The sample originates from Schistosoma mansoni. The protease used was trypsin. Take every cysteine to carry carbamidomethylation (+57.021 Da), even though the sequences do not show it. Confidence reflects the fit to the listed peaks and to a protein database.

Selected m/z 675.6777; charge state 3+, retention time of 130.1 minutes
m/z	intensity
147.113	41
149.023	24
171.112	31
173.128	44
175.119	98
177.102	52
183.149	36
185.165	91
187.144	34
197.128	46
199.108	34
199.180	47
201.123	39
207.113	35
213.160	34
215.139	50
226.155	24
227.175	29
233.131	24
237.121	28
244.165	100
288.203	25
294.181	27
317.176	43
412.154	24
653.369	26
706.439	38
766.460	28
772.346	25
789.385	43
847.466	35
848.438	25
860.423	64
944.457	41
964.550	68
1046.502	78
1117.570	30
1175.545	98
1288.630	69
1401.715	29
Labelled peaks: y1 = 175.119 | a2 = 185.165 | b2 = 213.160 | internal TYM(ox) = 412.154 | y6 = 789.385 | y7 = 860.423 | y8 = 1046.502 | y9 = 1175.545 | y10 = 1288.630 | y11 = 1401.715
Possible sequences:
  VITYM(ox)IIEWANEENKR, probability 0.99
Modified residues: oxidation on M5
Theoretical neutral mass: 2024.0037 Da
Mass error: +3.7 ppm
Intensity explained: 36%
Backbone bonds with an ion: 8 of 15
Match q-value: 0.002
Species: Schistosoma mansoni
Peptide ends: one end was not made by the enzyme